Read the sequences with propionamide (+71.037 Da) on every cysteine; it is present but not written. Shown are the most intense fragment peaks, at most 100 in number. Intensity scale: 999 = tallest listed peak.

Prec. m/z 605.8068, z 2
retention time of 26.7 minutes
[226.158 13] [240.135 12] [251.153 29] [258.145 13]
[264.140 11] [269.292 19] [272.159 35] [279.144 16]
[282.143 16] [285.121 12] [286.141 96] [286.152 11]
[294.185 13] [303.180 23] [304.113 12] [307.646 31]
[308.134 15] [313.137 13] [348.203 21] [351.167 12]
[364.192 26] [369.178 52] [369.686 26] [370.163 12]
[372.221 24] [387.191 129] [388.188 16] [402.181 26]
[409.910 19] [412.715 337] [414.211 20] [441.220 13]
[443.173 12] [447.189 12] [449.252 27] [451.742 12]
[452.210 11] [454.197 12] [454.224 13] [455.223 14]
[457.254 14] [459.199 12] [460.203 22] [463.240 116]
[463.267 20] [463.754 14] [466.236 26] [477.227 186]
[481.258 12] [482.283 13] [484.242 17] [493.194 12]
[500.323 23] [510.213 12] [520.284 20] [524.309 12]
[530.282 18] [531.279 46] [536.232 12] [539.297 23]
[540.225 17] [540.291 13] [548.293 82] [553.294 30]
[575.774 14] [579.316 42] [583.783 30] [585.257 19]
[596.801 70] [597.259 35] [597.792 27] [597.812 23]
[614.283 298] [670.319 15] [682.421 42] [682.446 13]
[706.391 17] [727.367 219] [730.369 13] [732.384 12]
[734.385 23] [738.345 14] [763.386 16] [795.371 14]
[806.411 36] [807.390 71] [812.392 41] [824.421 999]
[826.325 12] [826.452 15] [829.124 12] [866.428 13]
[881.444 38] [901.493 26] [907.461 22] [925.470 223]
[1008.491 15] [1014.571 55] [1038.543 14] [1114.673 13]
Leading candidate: DGLTPLHCGAR
Confidence: confident
Modifications: only the fixed ones | Molecular formula: C50H83N17O16S | Monoisotopic mass: 1209.5924 Da | Precursor error: +5.5 ppm | Explained intensity: 72% | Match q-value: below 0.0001 | Observed mass: 1209.599 Da | Residues the ladder does not order: G9-R11
Peaks accounted for: 251.15 is internal-LH, 258.15 is a3, 272.16 is internal-GLT, 286.14 is b3, 286.15 is y3-NH3, 303.18 is y3, 307.65 is y5++, 348.20 is internal-PLH, 364.19 is y6++, 369.18 is b4-H2O, 387.19 is b4, 412.72 is y7++, 449.25 is internal-TPLH, 460.20 is y4-NH3, 463.24 is y8++, 466.24 is b5-H2O, 477.23 is y4, 484.24 is b5, 548.29 is y10++, 579.32 is b6-H2O, 596.80 is precursor-H2O++, 597.26 is y5-NH3, 614.28 is y5, 706.39 is a7, 727.37 is y6, 734.39 is b7, 807.39 is y7-NH3, 824.42 is y7, 907.46 is y8-H2O, 925.47 is y8, 1038.54 is y9

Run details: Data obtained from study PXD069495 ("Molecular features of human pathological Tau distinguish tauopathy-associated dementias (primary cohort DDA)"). The sample derives from Homo sapiens. Sample details: material: cerebral cortex; clinical group: chronic traumatic encephalopathy; extract: sarkosyl-insoluble fraction. Protease used: trypsin. Instrument of acquisition: timsTOF Pro.